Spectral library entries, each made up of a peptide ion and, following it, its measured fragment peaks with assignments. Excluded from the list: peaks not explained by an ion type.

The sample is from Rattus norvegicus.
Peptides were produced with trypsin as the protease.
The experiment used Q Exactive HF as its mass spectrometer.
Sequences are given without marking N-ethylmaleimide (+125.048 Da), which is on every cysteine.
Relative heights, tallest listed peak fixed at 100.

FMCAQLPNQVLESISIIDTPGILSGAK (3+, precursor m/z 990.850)
251.121 15% a2
275.170 9% y3
279.116 12% b2
312.154 15% LES-18 internal
330.166 9% LES internal
340.161 30% PNQ internal
362.202 26% y4
428.159 21% CAQ internal
439.229 25% PNQV internal
475.286 31% y5
507.171 15% b3
552.313 21% PNQVL internal
681.355 29% PNQVLE internal
706.267 21% b5
742.444 100% y8
791.353 9% a6
819.350 48% b6
843.491 58% y9
940.509 11% y10-18
958.518 79% y10
1053.589 12% y11-18
1071.602 87% y11
1158.505 15% b9
1184.686 28% y12
1253.706 9% y13-18
1257.571 24% b10
1271.717 61% y13
1370.651 8% b11
1471.833 8% y15
Estimated confidence: 0.99

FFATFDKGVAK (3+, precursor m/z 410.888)
120.081 100% immonium F
129.102 8% y1-18
130.086 4% y1-17
145.097 5% AT-28 internal
147.112 6% y1
173.092 4% AT internal
191.117 7% FA-28 internal
218.149 3% y2
219.112 4% FA internal
244.129 1% DK internal
267.148 11% a2
295.143 2% b2
356.227 1% y4-18
374.239 4% y4
382.717 4% y7^2+
424.236 1% y8-18^2+
433.241 5% y8^2+
459.753 2% y9-18^2+
468.758 3% y9^2+
502.333 4% y5
617.360 5% y6
764.428 6% y7
865.475 4% y8
936.505 1% y9
Estimated confidence: 0.99

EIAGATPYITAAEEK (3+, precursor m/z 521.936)
129.065 23% AG internal
129.102 87% y1-18
130.086 22% y1-17
136.075 86% immonium Y
145.097 16% AT-28 internal
147.112 40% y1
155.081 16% AT-18 internal
173.092 31% AT internal
200.103 16% AGA internal
215.138 67% a2
233.128 35% PY-28 internal
244.128 14% TAA internal
258.143 34% y2-18
261.123 26% PY internal
276.153 34% y2
296.159 19% b3-18
301.148 15% AGAT internal
353.180 17% b4-18
387.187 20% y3-18
476.233 38% y4
525.265 31% b6-18
543.270 15% b6
547.271 40% y5
648.317 100% y6
761.402 43% y7
924.467 16% y8
1021.521 20% y9
Estimated confidence: 0.99